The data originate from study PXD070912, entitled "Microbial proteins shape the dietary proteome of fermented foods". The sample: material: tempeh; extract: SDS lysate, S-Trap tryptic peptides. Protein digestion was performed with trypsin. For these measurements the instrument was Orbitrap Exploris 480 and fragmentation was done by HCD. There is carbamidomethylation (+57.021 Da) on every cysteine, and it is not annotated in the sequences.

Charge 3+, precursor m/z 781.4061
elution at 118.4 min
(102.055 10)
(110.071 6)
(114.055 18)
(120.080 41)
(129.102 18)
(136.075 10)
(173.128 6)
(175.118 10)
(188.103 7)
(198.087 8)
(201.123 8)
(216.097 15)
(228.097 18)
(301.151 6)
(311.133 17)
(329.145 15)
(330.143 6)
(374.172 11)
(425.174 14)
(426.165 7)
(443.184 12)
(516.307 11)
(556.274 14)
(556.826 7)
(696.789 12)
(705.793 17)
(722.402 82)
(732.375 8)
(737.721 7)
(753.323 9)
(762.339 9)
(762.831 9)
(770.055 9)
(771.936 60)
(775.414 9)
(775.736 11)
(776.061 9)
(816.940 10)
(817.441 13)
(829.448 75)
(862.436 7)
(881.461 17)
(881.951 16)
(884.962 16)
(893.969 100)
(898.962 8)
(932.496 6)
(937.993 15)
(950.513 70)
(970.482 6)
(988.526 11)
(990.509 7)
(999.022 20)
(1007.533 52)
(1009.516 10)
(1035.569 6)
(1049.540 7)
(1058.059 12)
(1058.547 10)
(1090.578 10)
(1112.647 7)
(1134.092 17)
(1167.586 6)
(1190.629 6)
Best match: (+42.01)-ANTNLEDVPSLDLMTELLRR, 99%
Error: +0.7 ppm
Matched intensity: 65%
Backbone bonds with an ion: 10 of 19
Measured neutral mass: 2341.196 Da
Annotation:
| m/z | ion |
|---|---|
| 175.118 | y1 |
| 516.307 | y8 2+ |
| 722.402 | y12 2+ |
| 771.936 | y13 2+ |
| 829.448 | y14 2+ |
| 893.969 | y15 2+ |
| 950.513 | y16 2+ |
| 1007.533 | y17 2+ |
| 1058.059 | y18 2+ |
| 114.055 | b1 |
| 228.097 | b2 |
| 329.145 | b3 |
| 443.184 | b4 |
| 556.274 | b5 |
| 884.962 | y15-H2O 2+ |
| 999.022 | y17-NH3 2+ |
| 1049.540 | y18-NH3 2+ |
| 311.133 | b3-H2O |
| 425.174 | b4-H2O |
| 426.165 | b4-NH3 |
| 301.151 | a3 |
| 775.736 | parent-NH3 3+ |
| 173.128 | internal-SL-CO |
| 188.103 | internal-NT-CO |
| 198.087 | internal-NT-H2O |
| 201.123 | internal-SL |
| 216.097 | internal-NT |
| 330.143 | internal-NTN |
| 102.055 | immonium E |